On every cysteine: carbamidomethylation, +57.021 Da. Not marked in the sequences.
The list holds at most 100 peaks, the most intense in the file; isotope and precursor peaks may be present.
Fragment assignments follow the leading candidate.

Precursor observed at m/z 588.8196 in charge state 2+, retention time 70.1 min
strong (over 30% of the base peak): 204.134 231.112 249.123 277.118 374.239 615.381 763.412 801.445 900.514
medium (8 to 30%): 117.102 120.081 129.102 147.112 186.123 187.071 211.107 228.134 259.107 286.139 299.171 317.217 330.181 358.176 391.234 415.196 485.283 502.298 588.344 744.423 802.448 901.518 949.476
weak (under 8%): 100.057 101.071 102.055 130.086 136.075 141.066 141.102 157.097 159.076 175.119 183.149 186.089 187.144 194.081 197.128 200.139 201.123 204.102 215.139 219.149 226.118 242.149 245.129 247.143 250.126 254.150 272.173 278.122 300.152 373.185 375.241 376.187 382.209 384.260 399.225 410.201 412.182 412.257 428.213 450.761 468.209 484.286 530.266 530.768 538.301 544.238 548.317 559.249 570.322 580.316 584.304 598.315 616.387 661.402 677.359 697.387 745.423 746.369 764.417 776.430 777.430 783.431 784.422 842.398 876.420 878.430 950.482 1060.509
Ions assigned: 147.112 y1 +K; 204.134 y2 +G; 317.217 y3 +I; 374.239 y4 +G; 502.298 y5 +Q; 615.381 y6 +L; 744.423 y7 +E; 801.445 y8 +G; 900.514 y9 +V; 450.761 y9++; 277.118 b2 +EF; 376.187 b3 +V; 129.102 y1-H2O; 130.086 y1-NH3; 186.123 y2-H2O; 783.431 y8-H2O; 784.422 y8-NH3; 259.107 b2-H2O; 358.176 b3-H2O; 415.196 b4-H2O; 544.238 b5-H2O; 842.398 b8-H2O; 102.055 a1; 249.123 a2; 157.097 internal VG; 159.076 internal GE-CO; 186.089 internal QG; 187.071 internal GE; 219.149 internal FV-CO; 242.149 internal LQ; 247.143 internal FV; 286.139 internal VGE; 300.152 internal GEL; 399.225 internal VGEL; 412.257 internal LQGI; 428.213 internal GELQ; 101.071 Q immonium; 120.081 F immonium; 250.126 a2 13C; 278.122 b2 13C; 375.241 y4 13C; 616.387 y6 13C; 745.423 y7 13C; 802.448 y8 13C; 901.518 y9 13C
Possible identities:
- EFVGELQGIGK (prob. 99%)
Mods: none
Elemental formula: C53H85N13O17
Error: +5.1 ppm
Matched intensity: 67%
Bond coverage: 9 of 10
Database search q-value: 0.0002
From protein: Rhodanese domain-containing protein (Mp_5g05200, A0AAF6BF53)
Organism: Marchantia polymorpha
Order not shown by the fragments: E1-F2
Likely interfering peptide: VQADPQFPFK, 2+, precursor 588.81. Ions: 228.134 b2; 299.171 b3; 391.234 y3; 538.301 y4; 763.412 y6; 949.476 y8

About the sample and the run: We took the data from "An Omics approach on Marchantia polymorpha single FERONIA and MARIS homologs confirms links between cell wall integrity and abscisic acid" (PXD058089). Taxon: Marchantia polymorpha. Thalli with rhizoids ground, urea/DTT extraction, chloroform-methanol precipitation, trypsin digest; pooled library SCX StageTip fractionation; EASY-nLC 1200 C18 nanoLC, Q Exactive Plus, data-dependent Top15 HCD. Enzymatic digestion was performed using trypsin. These are HCD spectra acquired on Q Exactive Plus.